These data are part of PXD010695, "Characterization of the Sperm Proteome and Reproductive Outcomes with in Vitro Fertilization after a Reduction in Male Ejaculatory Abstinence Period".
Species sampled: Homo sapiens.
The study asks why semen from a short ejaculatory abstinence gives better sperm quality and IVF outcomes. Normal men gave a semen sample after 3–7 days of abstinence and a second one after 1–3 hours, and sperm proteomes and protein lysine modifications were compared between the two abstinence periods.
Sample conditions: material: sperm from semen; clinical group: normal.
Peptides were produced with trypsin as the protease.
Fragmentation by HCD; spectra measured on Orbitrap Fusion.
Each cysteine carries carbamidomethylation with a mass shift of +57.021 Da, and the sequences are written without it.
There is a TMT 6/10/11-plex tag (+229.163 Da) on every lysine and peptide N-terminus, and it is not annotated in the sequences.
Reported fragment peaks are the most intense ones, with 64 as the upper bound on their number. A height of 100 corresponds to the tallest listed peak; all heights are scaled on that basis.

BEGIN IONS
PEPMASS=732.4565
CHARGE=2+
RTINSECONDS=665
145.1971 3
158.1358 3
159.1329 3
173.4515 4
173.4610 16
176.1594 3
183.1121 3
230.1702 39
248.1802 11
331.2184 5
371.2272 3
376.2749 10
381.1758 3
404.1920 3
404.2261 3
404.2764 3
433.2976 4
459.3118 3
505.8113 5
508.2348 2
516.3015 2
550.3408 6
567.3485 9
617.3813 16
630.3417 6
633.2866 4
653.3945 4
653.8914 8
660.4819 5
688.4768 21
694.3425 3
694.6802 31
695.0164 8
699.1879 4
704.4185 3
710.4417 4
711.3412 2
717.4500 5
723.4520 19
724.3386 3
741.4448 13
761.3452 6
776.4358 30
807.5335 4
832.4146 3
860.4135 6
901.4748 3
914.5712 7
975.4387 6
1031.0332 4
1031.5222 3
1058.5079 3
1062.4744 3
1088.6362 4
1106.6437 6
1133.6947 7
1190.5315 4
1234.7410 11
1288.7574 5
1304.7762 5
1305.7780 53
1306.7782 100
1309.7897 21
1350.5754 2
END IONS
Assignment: TKPESSK
Confidence: leaning, 65%
Competing matches: anything else (doubtful, 35%)
Neutral mass: 1462.898 Da
Labelled peaks: whole tag 230.17 | y5 776.44 | b2 688.48 | prec-H2O++ 723.45 | y1 376.27 | y6++ 567.35 | y6 1133.69 | b4 914.57 | y3 550.34 | b1 331.22 | a2 660.48 | b6 1088.64